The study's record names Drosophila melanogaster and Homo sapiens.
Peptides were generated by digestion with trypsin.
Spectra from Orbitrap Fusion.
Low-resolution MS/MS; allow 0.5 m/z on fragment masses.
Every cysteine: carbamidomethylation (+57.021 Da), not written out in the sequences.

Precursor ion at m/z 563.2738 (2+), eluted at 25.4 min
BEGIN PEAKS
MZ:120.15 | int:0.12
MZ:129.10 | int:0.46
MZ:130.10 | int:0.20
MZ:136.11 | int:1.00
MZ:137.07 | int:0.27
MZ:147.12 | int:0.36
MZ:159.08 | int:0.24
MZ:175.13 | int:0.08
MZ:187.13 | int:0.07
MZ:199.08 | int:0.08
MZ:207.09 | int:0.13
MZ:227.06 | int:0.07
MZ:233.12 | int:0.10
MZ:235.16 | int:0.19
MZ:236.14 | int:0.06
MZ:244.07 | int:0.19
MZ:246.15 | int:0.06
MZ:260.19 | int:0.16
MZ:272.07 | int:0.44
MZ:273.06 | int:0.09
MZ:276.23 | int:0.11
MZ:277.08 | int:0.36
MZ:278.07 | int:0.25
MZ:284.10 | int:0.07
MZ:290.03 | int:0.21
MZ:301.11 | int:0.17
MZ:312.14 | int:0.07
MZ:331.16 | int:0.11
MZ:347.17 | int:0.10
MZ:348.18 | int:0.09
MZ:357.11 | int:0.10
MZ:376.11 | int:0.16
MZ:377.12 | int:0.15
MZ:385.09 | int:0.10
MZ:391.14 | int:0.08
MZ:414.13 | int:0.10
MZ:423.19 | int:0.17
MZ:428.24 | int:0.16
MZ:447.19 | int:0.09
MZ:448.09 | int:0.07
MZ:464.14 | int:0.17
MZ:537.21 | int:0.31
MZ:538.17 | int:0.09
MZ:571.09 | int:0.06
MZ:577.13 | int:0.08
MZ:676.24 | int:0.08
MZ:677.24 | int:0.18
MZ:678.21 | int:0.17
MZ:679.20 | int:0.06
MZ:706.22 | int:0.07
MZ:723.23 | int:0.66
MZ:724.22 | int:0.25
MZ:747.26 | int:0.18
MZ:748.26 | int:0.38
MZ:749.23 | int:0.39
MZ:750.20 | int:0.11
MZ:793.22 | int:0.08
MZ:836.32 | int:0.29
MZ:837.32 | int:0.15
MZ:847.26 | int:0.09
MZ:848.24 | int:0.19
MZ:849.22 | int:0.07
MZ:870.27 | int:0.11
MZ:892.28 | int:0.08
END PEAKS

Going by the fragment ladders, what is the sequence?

Charge 2+ and m/z 563.2738 put the neutral mass of the precursor at 1124.533 Da.

The y ladder begins at 19.018 (water plus a proton) and is read from the C-terminus:
y1 147.12: +128.10 = K/Q
y2 260.19: +113.07 = L/I
y3 423.19: +163.00 = Y
y4 537.21: +114.02 = N
y5 723.23: +186.02 = W
y6 836.32: +113.09 = L/I
Mass difference, last y ion to MH+: 289.22 = maybe C(+57.02) + E; order not shown

Putting the steps together: [289.22 Da]LWNYL(K/Q). This is not a full sequence. Leu and Ile weigh the same, so both are written L.

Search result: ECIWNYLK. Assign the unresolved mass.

Gap 289.22 -> EC(+57.02) (289.073)
Whole peptide: calculated 1124.532 Da, measured 1124.533.

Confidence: near certain, 99%
Annotated peaks:
147.12	y(1)
260.19	y(2)
423.19	y(3)
537.21	y(4)
723.23	y(5)
836.32	y(6)
290.03	b(2)
129.10	y(1)-H2O
706.22	y(5)-NH3
272.07	b(2)-H2O
385.09	b(3)-H2O
571.09	b(4)-H2O
848.24	b(6)-H2O
136.11	immonium Y
159.08	immonium W
538.17	y(4) iso1
724.22	y(5) iso1
837.32	y(6) iso1